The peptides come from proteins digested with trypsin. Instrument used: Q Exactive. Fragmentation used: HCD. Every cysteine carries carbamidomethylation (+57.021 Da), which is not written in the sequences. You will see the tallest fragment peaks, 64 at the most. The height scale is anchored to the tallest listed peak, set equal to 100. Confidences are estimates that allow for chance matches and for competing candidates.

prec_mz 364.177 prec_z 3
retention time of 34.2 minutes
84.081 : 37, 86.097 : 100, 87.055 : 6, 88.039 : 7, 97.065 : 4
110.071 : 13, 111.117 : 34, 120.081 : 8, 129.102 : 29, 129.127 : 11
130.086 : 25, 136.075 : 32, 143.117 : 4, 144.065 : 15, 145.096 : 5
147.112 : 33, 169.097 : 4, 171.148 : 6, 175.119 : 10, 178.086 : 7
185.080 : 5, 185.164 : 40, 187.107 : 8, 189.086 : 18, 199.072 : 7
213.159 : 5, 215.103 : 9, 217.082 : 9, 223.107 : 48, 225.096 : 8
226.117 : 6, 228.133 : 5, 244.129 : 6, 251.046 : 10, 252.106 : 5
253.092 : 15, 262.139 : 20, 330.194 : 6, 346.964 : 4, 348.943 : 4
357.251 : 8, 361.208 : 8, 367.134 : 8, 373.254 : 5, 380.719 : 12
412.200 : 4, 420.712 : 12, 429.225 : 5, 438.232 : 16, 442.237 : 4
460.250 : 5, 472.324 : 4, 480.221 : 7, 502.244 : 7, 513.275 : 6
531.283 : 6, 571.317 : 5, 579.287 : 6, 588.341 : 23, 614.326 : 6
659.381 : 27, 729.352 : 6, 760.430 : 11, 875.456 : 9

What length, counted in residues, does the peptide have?
It has 9 residues.

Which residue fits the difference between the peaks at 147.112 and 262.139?
Measured gap 115.027 versus residue mass 115.027: a match to aspartate (D).

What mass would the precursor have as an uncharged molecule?
It is 1089.509 Da, since (m/z − 1.00728) × 3 gives that value.

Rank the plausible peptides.
SYDHNLVDK 99%

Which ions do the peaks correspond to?
imm K-17: 84.081
imm L/I: 86.097
imm N: 87.055
imm D: 88.039
imm H: 110.071
y1-18: 129.102
y1-17: 130.086
imm Y: 136.075
y1: 147.112
int(LV-28): 185.164
int(VD-28): 187.107
int(LV): 213.159
int(VD): 215.103
a2: 223.107
int(DH-28): 225.096
int(NL): 228.133
y2-18: 244.129
int(HN): 252.106
int(DH): 253.092
y2: 262.139
y3: 361.208
int(DHN): 367.134
y7-17(2+): 412.200
y7(2+): 420.712
int(DHNL): 480.221
y8(2+): 502.244

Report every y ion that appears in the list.
y1, y2, y3, y7 and y8.

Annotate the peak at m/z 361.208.
The peak at m/z 361.208 is y3: the last 3 residues (VDK), charge 1+.